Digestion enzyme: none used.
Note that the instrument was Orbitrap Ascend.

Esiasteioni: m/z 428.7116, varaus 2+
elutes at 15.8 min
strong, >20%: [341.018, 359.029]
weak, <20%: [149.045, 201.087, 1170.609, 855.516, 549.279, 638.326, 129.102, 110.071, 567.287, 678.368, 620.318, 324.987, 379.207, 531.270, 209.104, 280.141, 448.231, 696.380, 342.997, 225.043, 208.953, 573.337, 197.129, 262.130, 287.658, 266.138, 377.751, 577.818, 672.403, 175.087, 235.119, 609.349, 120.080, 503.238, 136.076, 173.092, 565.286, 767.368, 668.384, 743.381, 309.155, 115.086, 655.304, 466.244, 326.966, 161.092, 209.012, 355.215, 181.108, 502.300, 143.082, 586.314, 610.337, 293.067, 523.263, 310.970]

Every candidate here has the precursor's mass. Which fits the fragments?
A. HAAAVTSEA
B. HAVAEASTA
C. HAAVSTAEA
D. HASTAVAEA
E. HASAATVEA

The answer is C.

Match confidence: 99%
Fragment ions: 110.071 is immonium H | 181.108 is a2 | 201.087 is y2-H2O | 209.104 is b2 | 262.130 is b3-H2O | 280.141 is b3 | 379.207 is b4 | 448.231 is b5-H2O | 466.244 is b5 | 549.279 is b6-H2O | 567.287 is b6 | 620.318 is b7-H2O | 638.326 is b7 | 767.368 is b8